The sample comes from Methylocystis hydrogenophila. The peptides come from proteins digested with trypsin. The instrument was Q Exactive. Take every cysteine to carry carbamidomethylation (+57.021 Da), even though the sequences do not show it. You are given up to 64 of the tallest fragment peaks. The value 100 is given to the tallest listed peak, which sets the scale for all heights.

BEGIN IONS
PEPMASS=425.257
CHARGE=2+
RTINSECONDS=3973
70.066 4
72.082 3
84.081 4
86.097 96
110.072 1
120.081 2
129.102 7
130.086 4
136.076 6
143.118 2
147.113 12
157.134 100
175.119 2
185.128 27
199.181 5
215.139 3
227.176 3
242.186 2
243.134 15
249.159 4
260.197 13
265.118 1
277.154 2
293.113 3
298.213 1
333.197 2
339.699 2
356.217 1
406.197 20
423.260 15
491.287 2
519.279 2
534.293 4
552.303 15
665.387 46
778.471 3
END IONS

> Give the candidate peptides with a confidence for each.
ALLEYLK
Reliability: 0.99

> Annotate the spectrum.
84.081 immonium K-NH3 | 86.097 immonium L/I | 129.102 y1-H2O | 130.086 y1-NH3 | 136.076 immonium Y | 147.113 y1 | 157.134 a2 | 185.128 b2 | 199.181 int(LL-CO) | 215.139 int(LE-CO) | 227.176 int(LL) | 242.186 y2-H2O | 243.134 int(LE) | 249.159 int(YL-CO) | 260.197 y2 | 265.118 int(EY-CO) | 277.154 int(YL) | 293.113 int(EY) | 298.213 b3 | 333.197 y5²⁺ | 356.217 int(LLE) | 406.197 int(LEY) | 423.260 y3 | 519.279 int(LLEY) | 534.293 y4-H2O | 552.303 y4 | 665.387 y5 | 778.471 y6

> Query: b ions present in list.
b2 and b3.